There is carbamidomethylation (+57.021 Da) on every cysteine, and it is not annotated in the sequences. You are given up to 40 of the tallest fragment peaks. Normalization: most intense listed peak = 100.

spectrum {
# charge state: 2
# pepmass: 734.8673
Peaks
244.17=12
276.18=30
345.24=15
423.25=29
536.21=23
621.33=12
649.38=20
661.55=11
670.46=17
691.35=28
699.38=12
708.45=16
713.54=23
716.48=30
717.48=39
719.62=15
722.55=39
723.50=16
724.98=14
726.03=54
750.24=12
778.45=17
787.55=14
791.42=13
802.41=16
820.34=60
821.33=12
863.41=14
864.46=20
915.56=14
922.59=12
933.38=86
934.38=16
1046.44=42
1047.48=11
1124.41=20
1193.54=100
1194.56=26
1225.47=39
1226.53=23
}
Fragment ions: y_2 +PK 244.17; y_3 +T 345.24; y_5 +CW 691.35; y_6 +E 820.34; y_7 +L 933.38; y_8 +I 1046.44; y_9 +F 1193.54; y_10(2+) +Q 661.55; b_2 +FQ 276.18; b_3 +F 423.25; b_4 +I 536.21; b_5 +L 649.38; b_6 +E 778.45; b_8 +CW 1124.41; b_9 +T 1225.47; y_6-H2O 802.41; a_5 621.33; precursor-H2O(2+) 726.03; y_6+i 821.33; y_7+i 934.38; y_8+i 1047.48; y_9+i 1194.56; b_9+i 1226.53
Putative peptide: FQFILECWTPK
Est. probability: 0.99
Other contenders: none found
Modifications: only the fixed ones | Molecular formula: C71H101N15O17S | Calculated monoisotopic mass: 1467.7221 Da | Mass error: -1.4 ppm | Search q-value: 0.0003

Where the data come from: Biological source: Magallana gigas. The digesting enzyme was trypsin. Fragment tolerance: 0.5 m/z.